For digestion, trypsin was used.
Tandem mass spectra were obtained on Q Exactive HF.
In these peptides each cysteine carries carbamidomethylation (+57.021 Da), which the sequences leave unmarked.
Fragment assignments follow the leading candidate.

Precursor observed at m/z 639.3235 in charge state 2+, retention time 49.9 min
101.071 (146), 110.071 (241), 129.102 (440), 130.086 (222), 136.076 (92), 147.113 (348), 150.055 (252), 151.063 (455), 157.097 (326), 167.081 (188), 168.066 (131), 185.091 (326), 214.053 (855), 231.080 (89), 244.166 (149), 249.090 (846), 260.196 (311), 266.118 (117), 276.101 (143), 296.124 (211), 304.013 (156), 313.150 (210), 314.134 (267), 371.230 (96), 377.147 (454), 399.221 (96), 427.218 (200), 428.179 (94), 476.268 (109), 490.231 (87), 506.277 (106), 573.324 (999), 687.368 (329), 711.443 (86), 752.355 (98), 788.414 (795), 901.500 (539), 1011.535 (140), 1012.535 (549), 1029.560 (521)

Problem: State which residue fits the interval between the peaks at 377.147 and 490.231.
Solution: The residue mass of leucine or isoleucine (L/I) is 113.084, which matches the gap of 113.084.

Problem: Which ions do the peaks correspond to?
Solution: 101.07 -> imm Q; 129.10 -> y1-18; 130.09 -> y1-17; 147.11 -> y1; 185.09 -> b2-64; 231.08 -> b2-18; 249.09 -> b2; 260.20 -> y2; 276.10 -> M(ox)Q internal; 296.12 -> PSE-18 internal; 313.15 -> b3-64; 314.13 -> PSE internal; 371.23 -> y3-18; 377.15 -> b3; 427.22 -> PSEI internal; 428.18 -> NPSE internal; 476.27 -> y4; 490.23 -> b4; 506.28 -> y9-18^2; 573.32 -> y5; 687.37 -> y6; 788.41 -> y7; 901.50 -> y8; 1011.54 -> y9-18; 1012.54 -> y9-17; 1029.56 -> y9

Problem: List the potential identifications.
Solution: TM(ox)QLTNPSEIK
Match confidence: 99%

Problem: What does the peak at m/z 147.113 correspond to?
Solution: The signal at m/z 147.113 is annotated y1: the last residue (K), charge 1+.

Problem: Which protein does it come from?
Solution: Large ribosomal subunit protein uL29 (rpmC, A0AAI8QFQ2), residues 36 to 46.